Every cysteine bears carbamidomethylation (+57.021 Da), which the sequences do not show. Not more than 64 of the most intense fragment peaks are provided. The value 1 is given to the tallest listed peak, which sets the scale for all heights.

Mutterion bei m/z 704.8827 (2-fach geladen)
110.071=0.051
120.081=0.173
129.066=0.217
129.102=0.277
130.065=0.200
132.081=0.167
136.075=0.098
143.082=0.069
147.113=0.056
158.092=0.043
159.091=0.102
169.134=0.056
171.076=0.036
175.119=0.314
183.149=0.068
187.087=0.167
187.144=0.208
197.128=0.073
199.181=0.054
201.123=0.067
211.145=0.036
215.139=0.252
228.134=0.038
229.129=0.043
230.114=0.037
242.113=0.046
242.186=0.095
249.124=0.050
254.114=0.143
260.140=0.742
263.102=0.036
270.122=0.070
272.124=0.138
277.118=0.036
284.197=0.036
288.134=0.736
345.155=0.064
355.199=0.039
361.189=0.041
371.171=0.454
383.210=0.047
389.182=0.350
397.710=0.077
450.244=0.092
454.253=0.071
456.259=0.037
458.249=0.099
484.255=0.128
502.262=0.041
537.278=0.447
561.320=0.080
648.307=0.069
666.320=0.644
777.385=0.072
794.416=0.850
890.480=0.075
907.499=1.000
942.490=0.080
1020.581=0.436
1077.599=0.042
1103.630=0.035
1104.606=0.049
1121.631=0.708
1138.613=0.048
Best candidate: TWTILKESGFAR
Confidence: secure, 99%
PTMs: none | Calculated monoisotopic mass: 1407.7510 Da | Precursor error: -0.1 ppm | Matched intensity: 77% | Backbone bonds with an ion: 8 of 11
Ions assigned: imm(F) at 120.08 | y1-NH3 at 158.09 | imm(W) at 159.09 | y1 at 175.12 | int(TI-CO) at 187.14 | int(TI-H2O) at 197.13 | int(TI) at 215.14 | y2-NH3 at 229.13 | int(LK) at 242.19 | a2 at 260.14 | b2-H2O at 270.12 | b2 at 288.13 | a3 at 361.19 | b3-H2O at 371.17 | b3 at 389.18 | y7(2+) at 397.71 | y4 at 450.24 | y8(2+) at 454.25 | b4-H2O at 484.26 | b4 at 502.26 | y5 at 537.28 | y10(2+) at 561.32 | y6-H2O at 648.31 | y6 at 666.32 | y7-NH3 at 777.39 | y7 at 794.42 | y8-NH3 at 890.48 | y8 at 907.50 | b8-NH3 at 942.49 | y9 at 1020.58 | y10-H2O at 1103.63 | y10-NH3 at 1104.61 | y10 at 1121.63

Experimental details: Recorded for this sample: run type: standard. Fragmentation was carried out by HCD. The peptides are synthetic standards.